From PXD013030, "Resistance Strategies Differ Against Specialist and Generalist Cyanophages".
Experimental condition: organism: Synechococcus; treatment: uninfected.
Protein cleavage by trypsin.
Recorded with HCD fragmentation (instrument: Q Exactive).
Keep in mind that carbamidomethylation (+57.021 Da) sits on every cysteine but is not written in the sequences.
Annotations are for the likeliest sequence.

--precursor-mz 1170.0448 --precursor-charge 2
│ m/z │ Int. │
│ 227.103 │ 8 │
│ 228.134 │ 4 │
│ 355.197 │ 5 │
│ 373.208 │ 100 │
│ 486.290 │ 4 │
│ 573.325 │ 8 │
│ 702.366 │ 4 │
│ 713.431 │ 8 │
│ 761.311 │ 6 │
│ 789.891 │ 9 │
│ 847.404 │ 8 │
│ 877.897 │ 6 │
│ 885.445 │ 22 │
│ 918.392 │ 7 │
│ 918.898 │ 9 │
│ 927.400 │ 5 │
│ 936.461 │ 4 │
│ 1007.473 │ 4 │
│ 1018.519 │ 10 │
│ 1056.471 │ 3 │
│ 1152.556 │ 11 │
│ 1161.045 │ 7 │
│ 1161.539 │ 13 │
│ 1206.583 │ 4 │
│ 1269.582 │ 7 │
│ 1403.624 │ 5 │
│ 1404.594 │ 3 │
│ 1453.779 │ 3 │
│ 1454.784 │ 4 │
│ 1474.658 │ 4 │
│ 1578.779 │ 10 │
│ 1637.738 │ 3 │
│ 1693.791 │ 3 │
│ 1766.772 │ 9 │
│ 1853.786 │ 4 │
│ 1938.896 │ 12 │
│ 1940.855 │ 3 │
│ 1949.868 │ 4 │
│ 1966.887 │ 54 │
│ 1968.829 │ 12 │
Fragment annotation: 373.208 is y3 +PEK | 486.290 is y4 +I | 573.325 is y5 +S | 702.366 is y6 +E | 936.461 is y8 +AY | 1578.779 is y14 | 789.891 is y14 2+ | 1693.791 is y15 +D | 847.404 is y15 2+ | 1056.471 is y19 2+ | 228.134 is b2 +VQ | 761.311 is b7 | 1403.624 is b13 | 1474.658 is b14 +A | 1637.738 is b15 +Y | 1766.772 is b16 +E | 1853.786 is b17 +S | 927.400 is b17 2+ | 1966.887 is b18 +I | 355.197 is y3-H2O | 918.392 is b17-H2O 2+ | 918.898 is b17-NH3 2+ | 1949.868 is b18-NH3 | 1938.896 is a18 | 1161.045 is parent-H2O 2+ | 1161.539 is parent-NH3 2+ | 227.103 is int PE
Proposed sequence: VQTAMDDGATRQEAYESIPEK
Est. probability: 90%
Cleavages seen: 9 of 20
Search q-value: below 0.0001
Observed mass: 2338.075 Da
Order not shown by the fragments: V1-Q2, T3-D6, G8-E13, P19-K21